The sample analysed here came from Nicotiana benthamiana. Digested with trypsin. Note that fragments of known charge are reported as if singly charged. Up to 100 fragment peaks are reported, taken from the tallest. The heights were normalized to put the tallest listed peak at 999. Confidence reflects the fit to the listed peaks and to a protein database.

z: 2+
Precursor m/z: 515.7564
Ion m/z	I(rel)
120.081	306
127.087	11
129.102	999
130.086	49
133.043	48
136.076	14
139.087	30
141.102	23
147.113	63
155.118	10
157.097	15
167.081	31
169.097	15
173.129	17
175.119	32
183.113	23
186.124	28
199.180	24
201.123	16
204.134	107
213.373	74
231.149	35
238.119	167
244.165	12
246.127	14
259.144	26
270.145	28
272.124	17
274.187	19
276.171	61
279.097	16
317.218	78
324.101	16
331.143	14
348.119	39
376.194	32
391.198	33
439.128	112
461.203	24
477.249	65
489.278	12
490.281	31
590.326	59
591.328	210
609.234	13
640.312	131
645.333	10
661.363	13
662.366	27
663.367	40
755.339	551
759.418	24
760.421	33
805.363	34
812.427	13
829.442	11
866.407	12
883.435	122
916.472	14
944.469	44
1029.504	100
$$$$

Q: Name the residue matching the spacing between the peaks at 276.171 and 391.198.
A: The gap comes to 115.027. The residue that fits is aspartate (D), residue mass 115.027.

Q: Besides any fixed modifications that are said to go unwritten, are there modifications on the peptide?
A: Yes. To be listed: carbamidomethylation on C5.

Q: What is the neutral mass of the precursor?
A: Result 1029.498 Da; calc: (m/z − 1.00728) × 2.

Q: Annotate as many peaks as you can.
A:
147.113	y1
204.134	y2
317.218	y3
477.249	y4
640.312	y5
755.339	y6
883.435	y7
276.171	b2
391.198	b3
129.102	y1-H2O
130.086	y1-NH3
186.124	y2-H2O
866.407	y7-NH3
259.144	b2-NH3
331.143	C[Carbamidomethyl]LG internal
439.128	DYC[Carbamidomethyl] internal
120.081	imm F
133.043	imm C(cam)
136.076	imm Y

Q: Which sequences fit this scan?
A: {"FKDYC[Carbamidomethyl]LGK": 0.99}

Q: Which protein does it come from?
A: Methylenetetrahydrofolate reductase (J7EQ04, Nicotiana sylvestris), residues 399 to 406 (not unique: other genes encoding it, 3).

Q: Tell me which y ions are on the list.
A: y1, y2, y3, y4, y5, y6 and y7.

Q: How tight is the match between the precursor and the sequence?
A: Calc. m/z 515.7550, error +2.8 ppm.

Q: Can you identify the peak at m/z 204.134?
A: Assignment for m/z 204.134: y2, i.e. the last 2 residues (GK), charge 1+.